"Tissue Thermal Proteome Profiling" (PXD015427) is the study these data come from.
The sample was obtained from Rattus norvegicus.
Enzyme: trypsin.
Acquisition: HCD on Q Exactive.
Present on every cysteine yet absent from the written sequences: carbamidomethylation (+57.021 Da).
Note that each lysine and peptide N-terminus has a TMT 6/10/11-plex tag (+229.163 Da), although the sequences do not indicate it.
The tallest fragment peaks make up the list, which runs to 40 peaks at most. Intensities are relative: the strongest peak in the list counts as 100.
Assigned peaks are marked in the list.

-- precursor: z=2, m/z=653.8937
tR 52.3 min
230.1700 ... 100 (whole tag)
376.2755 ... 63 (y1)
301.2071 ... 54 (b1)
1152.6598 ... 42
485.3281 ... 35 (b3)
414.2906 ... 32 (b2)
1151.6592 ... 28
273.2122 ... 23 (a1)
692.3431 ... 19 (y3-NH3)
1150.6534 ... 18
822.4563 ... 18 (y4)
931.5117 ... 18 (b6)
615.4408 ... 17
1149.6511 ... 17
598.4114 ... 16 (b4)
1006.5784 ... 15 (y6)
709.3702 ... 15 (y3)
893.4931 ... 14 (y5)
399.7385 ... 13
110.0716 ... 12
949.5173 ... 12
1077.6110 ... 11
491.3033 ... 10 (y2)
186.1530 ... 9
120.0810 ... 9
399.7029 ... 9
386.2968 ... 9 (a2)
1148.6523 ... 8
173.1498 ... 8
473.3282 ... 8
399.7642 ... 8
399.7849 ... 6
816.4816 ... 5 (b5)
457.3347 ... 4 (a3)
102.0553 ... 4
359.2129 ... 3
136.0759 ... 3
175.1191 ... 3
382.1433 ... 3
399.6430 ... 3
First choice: ALALW[Dioxidation]DK, 90%
Modified residues: dioxidation on W5
Theoretical neutral mass: 1305.7698 Da
Precursor mass error: +2.3 ppm
Backbone bonds with an ion: 6 of 6
Precursor neutral mass: 1305.773 Da